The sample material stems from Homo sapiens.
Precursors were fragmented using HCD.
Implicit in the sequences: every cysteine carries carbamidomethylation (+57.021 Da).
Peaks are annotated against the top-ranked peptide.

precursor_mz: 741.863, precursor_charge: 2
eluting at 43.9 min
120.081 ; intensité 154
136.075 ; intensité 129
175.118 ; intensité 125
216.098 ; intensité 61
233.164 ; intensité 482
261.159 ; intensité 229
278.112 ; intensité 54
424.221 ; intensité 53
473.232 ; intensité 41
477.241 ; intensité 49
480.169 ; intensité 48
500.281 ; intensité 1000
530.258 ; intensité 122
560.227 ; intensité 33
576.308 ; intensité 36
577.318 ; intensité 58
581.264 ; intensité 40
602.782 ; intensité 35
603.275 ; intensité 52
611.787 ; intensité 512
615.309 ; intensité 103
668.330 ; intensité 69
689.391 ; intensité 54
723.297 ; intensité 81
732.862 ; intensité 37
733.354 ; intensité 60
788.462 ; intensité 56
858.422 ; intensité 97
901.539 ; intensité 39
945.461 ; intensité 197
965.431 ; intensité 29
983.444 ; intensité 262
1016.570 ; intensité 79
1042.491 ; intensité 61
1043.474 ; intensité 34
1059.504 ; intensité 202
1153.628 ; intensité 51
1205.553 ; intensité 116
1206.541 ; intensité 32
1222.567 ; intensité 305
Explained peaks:
mz,ion
175.118,y1
500.281,y4
615.309,y5
858.422,y7
945.461,y8
473.232,y8^2
1059.504,y9
530.258,y9^2
1222.567,y10
611.787,y10^2
668.330,y11^2
261.159,b2
424.221,b3
983.444,b8
602.782,y10-H2O^2
603.275,y10-NH3^2
723.297,b6-NH3
965.431,b8-H2O
233.164,a2
732.862,parent-H2O^2
733.354,parent-NH3^2
278.112,int. YN
480.169,int. YNSD
120.081,imm(F)
136.075,imm(Y)
Candidate sequences: {"FIYNSDKDPVER": 0.99}
Elemental formula: C66H99N17O22 | Intensity explained: 85% | Cleavages seen: 8 of 11 | From protein: Kinesin-like protein KIF1B (KIF1B, O60333) | Taxon: Homo sapiens | Observed mass: 1481.711 Da | Stretches of unproven order: D6-K7, P9-E11